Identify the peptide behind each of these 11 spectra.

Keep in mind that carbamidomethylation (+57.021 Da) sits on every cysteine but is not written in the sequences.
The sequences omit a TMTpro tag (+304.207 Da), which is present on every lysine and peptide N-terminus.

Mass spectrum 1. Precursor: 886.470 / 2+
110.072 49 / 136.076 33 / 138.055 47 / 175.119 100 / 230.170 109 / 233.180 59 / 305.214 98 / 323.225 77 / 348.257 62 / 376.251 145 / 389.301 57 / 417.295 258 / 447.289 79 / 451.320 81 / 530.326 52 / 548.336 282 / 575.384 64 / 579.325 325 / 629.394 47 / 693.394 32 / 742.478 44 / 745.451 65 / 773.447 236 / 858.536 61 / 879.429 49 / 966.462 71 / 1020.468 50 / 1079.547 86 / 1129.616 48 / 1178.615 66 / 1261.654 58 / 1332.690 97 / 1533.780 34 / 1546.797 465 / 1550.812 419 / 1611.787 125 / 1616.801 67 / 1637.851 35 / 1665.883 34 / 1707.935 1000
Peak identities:
m/z 175.119: y1 +R
m/z 579.325: y5
m/z 879.429: y9
m/z 966.462: y10 +S
m/z 1079.547: y11 +L
m/z 1178.615: y12 +V
m/z 376.251: b1 +A
m/z 447.289: b2 +A
m/z 693.394: b4 +M(+15.99)V
m/z 1261.654: y13-CH4SO
m/z 1332.690: y14-CH4SO
m/z 530.326: b3-CH4SO
m/z 629.394: b4-CH4SO
m/z 742.478: b5-CH4SO
m/z 1129.616: b10-CH4SO
m/z 348.257: a1
m/z 136.076: Imm-Y
m/z 305.214: whole tag
Candidate: AAM(+15.99)VLSGAGDALGYR
Match confidence: secure, 99%
Calculated monoisotopic mass: 1770.9259 Da
Explained intensity: 29%
Cleavages seen: 8 of 14
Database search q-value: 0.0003

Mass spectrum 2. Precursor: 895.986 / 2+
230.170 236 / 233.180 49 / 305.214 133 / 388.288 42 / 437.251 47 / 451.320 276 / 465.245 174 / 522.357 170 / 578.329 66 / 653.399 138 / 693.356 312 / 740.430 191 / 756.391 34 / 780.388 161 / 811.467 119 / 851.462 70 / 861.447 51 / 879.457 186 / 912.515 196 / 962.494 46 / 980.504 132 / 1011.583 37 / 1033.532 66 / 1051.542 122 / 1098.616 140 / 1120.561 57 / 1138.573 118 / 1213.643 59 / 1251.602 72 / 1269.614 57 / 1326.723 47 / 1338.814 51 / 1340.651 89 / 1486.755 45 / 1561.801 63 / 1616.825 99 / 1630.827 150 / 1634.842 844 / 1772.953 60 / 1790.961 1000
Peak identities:
m/z 451.320: y1 +K
m/z 522.357: y2 +A
m/z 653.399: y3 +M
m/z 740.430: y4 +S
m/z 811.467: y5 +A
m/z 912.515: y6 +T
m/z 1011.583: y7 +V
m/z 1098.616: y8 +S
m/z 1213.643: y9 +D
m/z 1326.723: y10 +L
m/z 465.245: b1 +C
m/z 578.329: b2 +L
m/z 693.356: b3 +D
m/z 780.388: b4 +S
m/z 879.457: b5 +V
m/z 980.504: b6 +T
m/z 1051.542: b7 +A
m/z 1138.573: b8 +S
m/z 1269.614: b9 +M
m/z 1340.651: b10 +A
m/z 861.447: b5-H2O
m/z 962.494: b6-H2O
m/z 1033.532: b7-H2O
m/z 1120.561: b8-H2O
m/z 1251.602: b9-H2O
m/z 437.251: a1
m/z 851.462: a5
m/z 1790.961: precursor
m/z 305.214: whole tag
Candidate: CLDSVTASMAK
Match confidence: secure, 99%
Calculated monoisotopic mass: 1789.9563 Da
Explained intensity: 72%
Cleavages seen: 10 of 10
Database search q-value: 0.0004

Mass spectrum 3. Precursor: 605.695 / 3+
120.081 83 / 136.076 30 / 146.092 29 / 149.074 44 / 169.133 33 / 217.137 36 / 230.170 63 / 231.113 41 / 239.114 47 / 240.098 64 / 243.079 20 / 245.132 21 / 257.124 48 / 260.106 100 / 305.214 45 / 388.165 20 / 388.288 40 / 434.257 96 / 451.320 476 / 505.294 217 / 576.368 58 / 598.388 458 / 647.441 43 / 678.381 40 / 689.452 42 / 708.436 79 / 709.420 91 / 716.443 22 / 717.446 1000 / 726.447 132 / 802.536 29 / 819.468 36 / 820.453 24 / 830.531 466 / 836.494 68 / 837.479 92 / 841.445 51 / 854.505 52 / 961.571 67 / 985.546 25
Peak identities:
m/z 451.320: y1 +K
m/z 598.388: y2 +F
m/z 726.447: y3 +Q
m/z 854.505: y4 +Q
m/z 985.546: y5 +M
m/z 434.257: b1 +E
m/z 505.294: b2 +A
m/z 717.446: b4 +VL
m/z 830.531: b5 +L
m/z 961.571: b6 +M
m/z 708.436: y3-H2O
m/z 709.420: y3-NH3
m/z 836.494: y4-H2O
m/z 837.479: y4-NH3
m/z 576.368: a3
m/z 689.452: a4
m/z 802.536: a5
m/z 217.137: int(LM-CO)
m/z 245.132: int(LM)
m/z 257.124: int(QQ)
m/z 260.106: int(MQ)
m/z 388.165: int(MQQ)
m/z 120.081: Imm-F
m/z 305.214: whole tag
Candidate: EAVLLMQQFK
Match confidence: secure, 99%
Calculated monoisotopic mass: 1814.0621 Da
Explained intensity: 86%
Cleavages seen: 8 of 9
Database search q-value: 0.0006

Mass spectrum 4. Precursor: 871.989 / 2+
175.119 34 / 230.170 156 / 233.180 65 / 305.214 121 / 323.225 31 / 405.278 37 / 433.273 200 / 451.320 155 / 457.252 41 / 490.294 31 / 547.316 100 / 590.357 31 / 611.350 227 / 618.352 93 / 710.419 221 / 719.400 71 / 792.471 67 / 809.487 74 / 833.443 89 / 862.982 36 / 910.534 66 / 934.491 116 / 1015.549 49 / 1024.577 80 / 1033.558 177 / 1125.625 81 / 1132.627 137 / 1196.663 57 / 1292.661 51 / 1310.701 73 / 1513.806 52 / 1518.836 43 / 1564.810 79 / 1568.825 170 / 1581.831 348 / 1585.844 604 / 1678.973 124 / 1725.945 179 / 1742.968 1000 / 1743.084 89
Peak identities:
m/z 451.320: y1 +K
m/z 611.350: y2 +C
m/z 710.419: y3 +V
m/z 809.487: y4 +V
m/z 910.534: y5 +T
m/z 1024.577: y6 +N
m/z 1125.625: y7 +T
m/z 1196.663: y8 +A
m/z 1310.701: y9 +N
m/z 433.273: b1 +Q
m/z 547.316: b2 +N
m/z 618.352: b3 +A
m/z 719.400: b4 +T
m/z 833.443: b5 +N
m/z 934.491: b6 +T
m/z 1033.558: b7 +V
m/z 1132.627: b8 +V
m/z 1292.661: b9 +C
m/z 1015.549: b7-H2O
m/z 405.278: a1
m/z 590.357: a3
m/z 862.982: precursor-H2O^2
m/z 1742.968: precursor
m/z 305.214: whole tag
Candidate: QNATNTVVCK
Match confidence: secure, 99%
Calculated monoisotopic mass: 1741.9642 Da
Explained intensity: 61%
Cleavages seen: 9 of 9
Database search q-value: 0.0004

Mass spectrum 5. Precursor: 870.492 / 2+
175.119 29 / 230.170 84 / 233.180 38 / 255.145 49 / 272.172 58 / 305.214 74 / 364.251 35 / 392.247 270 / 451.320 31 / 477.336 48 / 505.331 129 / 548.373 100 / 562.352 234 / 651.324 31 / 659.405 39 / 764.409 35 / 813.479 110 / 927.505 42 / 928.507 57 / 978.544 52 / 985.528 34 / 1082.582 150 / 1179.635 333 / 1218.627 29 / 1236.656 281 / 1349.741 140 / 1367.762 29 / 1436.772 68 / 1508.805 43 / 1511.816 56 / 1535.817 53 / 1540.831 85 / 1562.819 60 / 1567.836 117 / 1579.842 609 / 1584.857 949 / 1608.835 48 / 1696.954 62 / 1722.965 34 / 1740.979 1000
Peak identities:
m/z 175.119: y1 +R
m/z 272.172: y2 +P
m/z 927.505: y8
m/z 392.247: b1 +S
m/z 505.331: b2 +L
m/z 562.352: b3 +G
m/z 659.405: b4 +P
m/z 813.479: b6 +PG
m/z 1367.762: b11
m/z 255.145: y2-NH3
m/z 1218.627: y12-NH3
m/z 364.251: a1
m/z 477.336: a2
m/z 305.214: whole tag
Candidate: SLGPPGPPFNVTPR
Match confidence: secure, 99%
Calculated monoisotopic mass: 1738.9691 Da
Explained intensity: 20%
Cleavages seen: 8 of 13
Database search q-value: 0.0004

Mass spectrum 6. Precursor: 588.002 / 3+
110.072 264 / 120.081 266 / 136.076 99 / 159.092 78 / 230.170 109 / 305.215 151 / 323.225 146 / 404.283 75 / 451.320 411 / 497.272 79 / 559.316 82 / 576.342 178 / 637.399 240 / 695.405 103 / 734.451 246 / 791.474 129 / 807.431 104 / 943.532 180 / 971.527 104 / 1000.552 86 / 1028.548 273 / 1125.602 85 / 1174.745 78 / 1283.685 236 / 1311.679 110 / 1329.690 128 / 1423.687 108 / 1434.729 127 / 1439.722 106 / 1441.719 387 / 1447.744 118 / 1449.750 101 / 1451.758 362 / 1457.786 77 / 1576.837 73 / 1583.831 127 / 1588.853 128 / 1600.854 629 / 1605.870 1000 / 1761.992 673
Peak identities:
m/z 451.320: y1 +K
m/z 637.399: y2 +W
m/z 734.451: y3 +P
m/z 791.474: y4 +G
m/z 576.342: b2 +RD
m/z 971.527: b5 +FTF
m/z 1028.548: b6 +G
m/z 1125.602: b7 +P
m/z 1311.679: b8 +W
m/z 1283.685: y8-H2O
m/z 559.316: b2-NH3
m/z 807.431: b4-NH3
m/z 943.532: a5
m/z 1000.552: a6
m/z 1761.992: precursor
m/z 120.081: Imm-F
m/z 159.092: Imm-W
m/z 305.215: whole tag
Candidate: RDFTFGPWK
Match confidence: secure, 99%
Calculated monoisotopic mass: 1760.9859 Da
Explained intensity: 45%
Cleavages seen: 5 of 8
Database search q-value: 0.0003

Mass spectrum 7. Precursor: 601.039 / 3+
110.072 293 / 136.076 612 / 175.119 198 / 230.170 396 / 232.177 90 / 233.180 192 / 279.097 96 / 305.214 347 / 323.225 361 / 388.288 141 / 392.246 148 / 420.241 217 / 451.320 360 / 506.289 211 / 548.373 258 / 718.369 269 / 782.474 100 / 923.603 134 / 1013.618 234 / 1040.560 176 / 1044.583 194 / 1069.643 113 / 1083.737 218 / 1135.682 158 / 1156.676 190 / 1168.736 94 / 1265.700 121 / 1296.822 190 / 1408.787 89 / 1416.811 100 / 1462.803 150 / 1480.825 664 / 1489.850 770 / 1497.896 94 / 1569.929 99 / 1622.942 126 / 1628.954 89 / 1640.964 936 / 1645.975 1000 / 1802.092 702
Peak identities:
m/z 451.320: y1 +K
m/z 1083.737: y4 +LSK
m/z 392.246: b1 +S
m/z 506.289: b2 +N
m/z 718.369: b4 +PD
m/z 305.214: whole tag
Candidate: SNPDLSKK
Match confidence: probable, 90%
Calculated monoisotopic mass: 1800.0927 Da
Explained intensity: 14%
Cleavages seen: 4 of 7
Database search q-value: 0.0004

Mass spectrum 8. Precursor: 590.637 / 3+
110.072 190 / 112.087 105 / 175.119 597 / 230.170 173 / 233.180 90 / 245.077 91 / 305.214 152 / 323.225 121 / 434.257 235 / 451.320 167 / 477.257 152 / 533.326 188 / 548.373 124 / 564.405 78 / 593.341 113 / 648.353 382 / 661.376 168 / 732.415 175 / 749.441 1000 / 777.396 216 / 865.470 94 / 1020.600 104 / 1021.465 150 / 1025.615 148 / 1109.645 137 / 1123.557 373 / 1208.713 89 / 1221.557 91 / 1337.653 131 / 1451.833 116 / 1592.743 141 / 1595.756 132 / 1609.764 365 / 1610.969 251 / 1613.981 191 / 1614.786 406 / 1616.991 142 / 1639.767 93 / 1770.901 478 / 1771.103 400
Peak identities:
m/z 175.119: y1 +R
m/z 749.441: y6
m/z 434.257: b1 +E
m/z 533.326: b2 +V
m/z 648.353: b3 +D
m/z 777.396: b4 +E
m/z 1021.465: b6 +ED
m/z 477.257: y3-NH3
m/z 661.376: y5-NH3
m/z 732.415: y6-NH3
m/z 112.087: Imm-R-NH3
m/z 305.214: whole tag
Candidate: EVDEEDAALYRR
Match confidence: secure, 99%
Calculated monoisotopic mass: 1768.8916 Da
Explained intensity: 41%
Cleavages seen: 6 of 11
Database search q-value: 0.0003

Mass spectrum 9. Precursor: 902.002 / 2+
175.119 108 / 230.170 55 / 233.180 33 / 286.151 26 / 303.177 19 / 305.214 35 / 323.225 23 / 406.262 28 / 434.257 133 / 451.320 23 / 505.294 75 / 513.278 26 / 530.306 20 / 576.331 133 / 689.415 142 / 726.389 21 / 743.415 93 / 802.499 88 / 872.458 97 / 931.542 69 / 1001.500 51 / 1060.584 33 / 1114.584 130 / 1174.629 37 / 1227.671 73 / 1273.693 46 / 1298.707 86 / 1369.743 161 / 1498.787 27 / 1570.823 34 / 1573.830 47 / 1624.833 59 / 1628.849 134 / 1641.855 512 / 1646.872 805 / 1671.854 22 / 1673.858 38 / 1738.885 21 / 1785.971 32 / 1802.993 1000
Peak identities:
m/z 175.119: y1 +R
m/z 303.177: y2 +Q
m/z 530.306: y4 +NI
m/z 743.415: y6 +NV
m/z 872.458: y7 +E
m/z 1001.500: y8 +E
m/z 1114.584: y9 +L
m/z 1227.671: y10 +I
m/z 1298.707: y11 +A
m/z 1369.743: y12 +A
m/z 434.257: b1 +E
m/z 505.294: b2 +A
m/z 576.331: b3 +A
m/z 689.415: b4 +I
m/z 802.499: b5 +L
m/z 931.542: b6 +E
m/z 1060.584: b7 +E
m/z 1174.629: b8 +N
m/z 1273.693: b9 +V
m/z 286.151: y2-NH3
m/z 513.278: y4-NH3
m/z 726.389: y6-NH3
m/z 406.262: a1
m/z 1802.993: precursor
m/z 305.214: whole tag
Candidate: EAAILEENVNIQR
Match confidence: secure, 99%
Calculated monoisotopic mass: 1801.9859 Da
Explained intensity: 59%
Cleavages seen: 11 of 12
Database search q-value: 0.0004

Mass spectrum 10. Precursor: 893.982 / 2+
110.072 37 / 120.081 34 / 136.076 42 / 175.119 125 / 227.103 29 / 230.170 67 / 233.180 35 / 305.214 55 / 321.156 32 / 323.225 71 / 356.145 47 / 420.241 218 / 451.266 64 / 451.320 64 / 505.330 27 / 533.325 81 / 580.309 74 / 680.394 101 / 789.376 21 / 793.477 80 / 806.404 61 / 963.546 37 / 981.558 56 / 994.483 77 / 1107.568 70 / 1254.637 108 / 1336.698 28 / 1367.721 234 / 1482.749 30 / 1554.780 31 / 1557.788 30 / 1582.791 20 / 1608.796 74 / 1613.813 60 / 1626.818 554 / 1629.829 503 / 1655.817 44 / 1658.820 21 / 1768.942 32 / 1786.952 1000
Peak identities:
m/z 175.119: y1 +R
m/z 451.266: y3 +LY
m/z 580.309: y4 +E
m/z 806.404: y6 +PE
m/z 994.483: y8 +TS
m/z 1107.568: y9 +L
m/z 1254.637: y10 +F
m/z 1367.721: y11 +I
m/z 420.241: b1 +D
m/z 533.325: b2 +I
m/z 680.394: b3 +F
m/z 793.477: b4 +L
m/z 981.558: b6 +TS
m/z 1336.698: b9 +PEE
m/z 321.156: y2-NH3
m/z 789.376: y6-NH3
m/z 963.546: b6-H2O
m/z 505.330: a2
m/z 1786.952: precursor
m/z 356.145: int(PEE)
m/z 120.081: Imm-F
m/z 136.076: Imm-Y
m/z 305.214: whole tag
Candidate: DIFLTSPEELYR
Match confidence: secure, 99%
Calculated monoisotopic mass: 1785.9474 Da
Explained intensity: 61%
Cleavages seen: 8 of 11
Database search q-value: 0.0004

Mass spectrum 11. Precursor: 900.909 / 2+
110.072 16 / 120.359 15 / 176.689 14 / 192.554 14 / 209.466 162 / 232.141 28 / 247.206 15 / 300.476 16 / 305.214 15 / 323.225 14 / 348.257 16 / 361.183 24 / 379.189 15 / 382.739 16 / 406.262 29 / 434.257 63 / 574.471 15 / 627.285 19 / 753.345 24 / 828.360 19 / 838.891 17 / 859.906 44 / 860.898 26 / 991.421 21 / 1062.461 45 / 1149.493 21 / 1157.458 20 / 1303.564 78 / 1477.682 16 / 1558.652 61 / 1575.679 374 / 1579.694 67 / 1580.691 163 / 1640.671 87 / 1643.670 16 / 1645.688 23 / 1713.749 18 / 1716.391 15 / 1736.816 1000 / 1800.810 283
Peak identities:
m/z 232.141: y2 +GR
m/z 361.183: y3 +E
m/z 627.285: y5 +HE
m/z 828.360: y7 +NS
m/z 991.421: y8 +Y
m/z 1062.461: y9 +A
m/z 1149.493: y10 +S
m/z 434.257: b1 +E
m/z 1303.564: y12-CH4SO
m/z 406.262: a1
m/z 1800.810: precursor
m/z 110.072: Imm-H
m/z 305.214: whole tag
Candidate: EAM(+15.99)SAYNSHEEGR
Match confidence: probable, 90%
Calculated monoisotopic mass: 1799.8069 Da
Explained intensity: 22%
Cleavages seen: 8 of 12
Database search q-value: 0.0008

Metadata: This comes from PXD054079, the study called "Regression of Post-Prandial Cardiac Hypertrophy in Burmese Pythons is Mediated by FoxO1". Organism of origin: Python bivittatus. The study asks how post-prandial cardiac hypertrophy in Burmese pythons regresses during fasting after a meal. Python ventricular tissue from several feeding timepoints (2 pythons per timepoint, 2 preparations per ventricle) was profiled by TMT-based proteomics alongside transcriptomics, and FoxO1 function was tested in cultured cardiomyocytes treated with post-fed python plasma. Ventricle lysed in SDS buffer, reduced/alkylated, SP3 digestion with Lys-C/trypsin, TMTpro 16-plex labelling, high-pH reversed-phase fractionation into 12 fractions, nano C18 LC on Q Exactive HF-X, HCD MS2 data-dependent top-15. Digestion of the proteins employed trypsin. Instrument of acquisition: Q Exactive HF-X. Note that fragments of known charge are reported as if singly charged.